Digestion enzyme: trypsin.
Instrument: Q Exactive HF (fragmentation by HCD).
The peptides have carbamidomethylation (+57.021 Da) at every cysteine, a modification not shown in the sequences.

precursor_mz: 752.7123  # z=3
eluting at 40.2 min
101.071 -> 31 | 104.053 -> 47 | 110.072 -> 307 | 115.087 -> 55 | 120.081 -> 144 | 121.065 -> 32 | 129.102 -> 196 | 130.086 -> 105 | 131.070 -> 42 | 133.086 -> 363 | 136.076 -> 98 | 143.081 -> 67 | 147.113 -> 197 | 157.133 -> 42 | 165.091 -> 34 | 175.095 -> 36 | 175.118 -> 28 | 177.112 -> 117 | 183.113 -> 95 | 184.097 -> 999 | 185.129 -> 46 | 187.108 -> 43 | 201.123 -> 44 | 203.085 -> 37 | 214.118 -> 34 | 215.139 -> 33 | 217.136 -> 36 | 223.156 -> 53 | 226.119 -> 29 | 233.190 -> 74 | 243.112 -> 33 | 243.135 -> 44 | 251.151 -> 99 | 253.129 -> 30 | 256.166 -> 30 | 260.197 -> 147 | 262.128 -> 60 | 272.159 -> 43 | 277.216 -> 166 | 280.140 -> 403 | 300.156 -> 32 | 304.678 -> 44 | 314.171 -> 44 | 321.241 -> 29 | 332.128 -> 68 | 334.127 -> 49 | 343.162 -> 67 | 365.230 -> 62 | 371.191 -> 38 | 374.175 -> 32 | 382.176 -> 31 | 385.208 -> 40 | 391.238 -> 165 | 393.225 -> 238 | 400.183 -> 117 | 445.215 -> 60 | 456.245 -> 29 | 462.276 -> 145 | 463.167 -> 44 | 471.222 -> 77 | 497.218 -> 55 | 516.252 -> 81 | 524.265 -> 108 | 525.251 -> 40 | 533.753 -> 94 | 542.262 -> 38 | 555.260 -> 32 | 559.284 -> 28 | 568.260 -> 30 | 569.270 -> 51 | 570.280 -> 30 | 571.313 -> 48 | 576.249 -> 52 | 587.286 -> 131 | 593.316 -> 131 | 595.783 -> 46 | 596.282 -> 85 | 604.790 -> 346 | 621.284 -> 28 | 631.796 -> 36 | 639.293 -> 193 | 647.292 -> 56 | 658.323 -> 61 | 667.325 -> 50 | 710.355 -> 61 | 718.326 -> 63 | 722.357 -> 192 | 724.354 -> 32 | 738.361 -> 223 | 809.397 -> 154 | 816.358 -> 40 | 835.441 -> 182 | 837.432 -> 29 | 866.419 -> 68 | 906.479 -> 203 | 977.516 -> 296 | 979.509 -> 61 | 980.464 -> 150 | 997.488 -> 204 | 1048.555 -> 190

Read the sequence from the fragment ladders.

For the precursor at m/z 752.7123 in charge state 3+, the neutral mass is 2255.115 Da.

y ladder from the C-terminus, baseline water + proton = 19.018:
y1 147.113: +128.095 = K
y2 260.197: +113.084 = L/I
y3 391.238: +131.041 = M
y4 462.276: +71.038 = A
y5 593.316: +131.040 = M
y6 722.357: +129.041 = E
y7 835.441: +113.084 = L/I
y8 906.479: +71.038 = A
y9 977.516: +71.037 = A
y10 1048.555: +71.039 = A
From the last y ion to the intact peptide (MH+): 1207.57 = unidentified residues

Take a proton (1.007) as the start and read the b series from the N-terminus:
b2 143.081: +142.074 = perhaps A + A
b3 280.140: +137.059 = H
b4 393.225: +113.085 = L/I
b5 524.265: +131.040 = M
b6 639.293: +115.028 = D
b7 738.361: +99.068 = V
b8 809.397: +71.036 = A
b9 866.419: +57.022 = G
b10 980.464: +114.045 = N

Joining the ladders at b 980.464 and y 1048.555: 228.11 = a gap that could be D + L/I, or E + V, or M + P

Result: [gap 142.074]HLMDVAGN[gap 228.11]AAALEMAMLK, incomplete where a mass is shown. Any L could be I.

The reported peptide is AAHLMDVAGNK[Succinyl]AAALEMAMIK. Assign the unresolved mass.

- AA: calculated 142.074, observed 142.074
- K[Succinyl]: calculated 228.111, observed 228.11
Whole peptide: calculated 2255.111 Da, measured 2255.115.

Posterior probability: 0.99
Assigned peaks:
y1: 147.11
y2: 260.20
y3: 391.24
y4: 462.28
y5: 593.32
y6: 722.36
y7: 835.44
y8: 906.48
y9: 977.52
y10: 1048.56
b2: 143.08
b3: 280.14
b4: 393.23
b5: 524.27
b6: 639.29
b7: 738.36
b8: 809.40
b9: 866.42
b10: 980.46
b11(2+): 604.79
y1-H2O: 129.10
y1-NH3: 130.09
b3-H2O: 262.13
b6-H2O: 621.28
b11-H2O(2+): 595.78
b11-NH3(2+): 596.28
b12-NH3(2+): 631.80
a2: 115.09
a4: 365.23
int AL-CO: 157.13
int AL: 185.13
int MA: 203.09
int AAA: 214.12
int LE-CO: 215.14
int HL-CO: 223.16
int LE: 243.14
int HL: 251.15
int AAL: 256.17
int K[Succinyl]A-CO: 272.16
int K[Succinyl]A: 300.16
int ALE: 314.17
int EMA: 332.13
int MAM: 334.13
int NK[Succinyl]: 343.16
int K[Succinyl]AA: 371.19
int LEM: 374.18
int AALE: 385.21
int GNK[Succinyl]: 400.18
int ALEM: 445.22
int EMAM: 463.17
int AGNK[Succinyl]: 471.22
int HLMD: 497.22
M immonium: 104.05
H immonium: 110.07